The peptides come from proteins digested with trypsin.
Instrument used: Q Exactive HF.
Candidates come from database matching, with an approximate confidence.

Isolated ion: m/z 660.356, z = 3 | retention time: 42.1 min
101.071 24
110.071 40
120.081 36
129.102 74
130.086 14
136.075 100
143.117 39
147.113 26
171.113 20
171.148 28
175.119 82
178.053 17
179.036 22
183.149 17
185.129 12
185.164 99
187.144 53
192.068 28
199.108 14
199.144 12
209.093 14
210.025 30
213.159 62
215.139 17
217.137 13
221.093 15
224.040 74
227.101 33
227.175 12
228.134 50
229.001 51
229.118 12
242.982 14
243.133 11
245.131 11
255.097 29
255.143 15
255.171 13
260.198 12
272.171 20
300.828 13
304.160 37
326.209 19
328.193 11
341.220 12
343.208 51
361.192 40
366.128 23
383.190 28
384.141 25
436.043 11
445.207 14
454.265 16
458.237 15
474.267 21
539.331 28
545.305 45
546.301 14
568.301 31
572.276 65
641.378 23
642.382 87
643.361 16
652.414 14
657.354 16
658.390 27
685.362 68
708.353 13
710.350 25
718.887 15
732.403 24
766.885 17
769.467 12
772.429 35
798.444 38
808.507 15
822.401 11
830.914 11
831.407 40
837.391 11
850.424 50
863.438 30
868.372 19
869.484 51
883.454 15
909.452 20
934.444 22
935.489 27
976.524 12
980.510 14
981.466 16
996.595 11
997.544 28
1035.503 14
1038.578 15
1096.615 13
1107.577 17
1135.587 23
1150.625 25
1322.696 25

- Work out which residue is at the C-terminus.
  Arginine (R)

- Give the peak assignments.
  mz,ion
185.164,a2
175.119,y1
685.362,y6
572.276,y5
213.159,b2
343.208,y3
869.484,y8
798.444,y7
997.544,y9
1322.696,y12
101.071,Q immonium
272.171,y2
657.354,b6
883.454,b8
255.143,y2-NH3
458.237,y4
718.887,y13++
980.510,y9-NH3
445.207,DSKN internal
1096.615,y10
341.220,LLN internal

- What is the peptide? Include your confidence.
  VLDSKNPEVQALLNDAPR
Match confidence: 99%
Also possible: -

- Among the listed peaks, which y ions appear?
  y1, y2, y3, y4, y5, y6, y7, y8, y9, y10, y12 and y13.